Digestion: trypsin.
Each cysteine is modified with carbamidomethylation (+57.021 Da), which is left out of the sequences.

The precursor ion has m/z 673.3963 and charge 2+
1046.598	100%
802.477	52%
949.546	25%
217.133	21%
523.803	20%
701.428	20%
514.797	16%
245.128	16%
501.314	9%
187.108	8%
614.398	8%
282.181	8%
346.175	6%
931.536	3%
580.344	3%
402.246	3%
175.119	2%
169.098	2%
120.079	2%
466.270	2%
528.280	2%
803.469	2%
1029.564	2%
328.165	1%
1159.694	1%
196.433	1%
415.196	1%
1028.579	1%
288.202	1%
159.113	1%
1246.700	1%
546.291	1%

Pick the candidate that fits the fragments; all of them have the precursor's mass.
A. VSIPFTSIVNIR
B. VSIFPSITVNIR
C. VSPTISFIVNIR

A

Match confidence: firm
Matched peaks:
175.119: y1
288.202: y2
402.246: y3
501.314: y4
614.398: y5
701.428: y6
802.477: y7
949.546: y8
1046.598: y9
523.803: y9++
1159.694: y10
580.344: y10++
187.108: b2
931.536: y8-H2O
466.270: y8-H2O++
1028.579: y9-H2O
1029.564: y9-NH3
514.797: y9-H2O++
169.098: b2-H2O
282.181: b3-H2O
159.113: a2
217.133: int(PF-CO)
245.128: int(PF)
328.165: int(PFT-H2O)
346.175: int(PFT)
546.291: int(PFTSI)
120.079: immonium F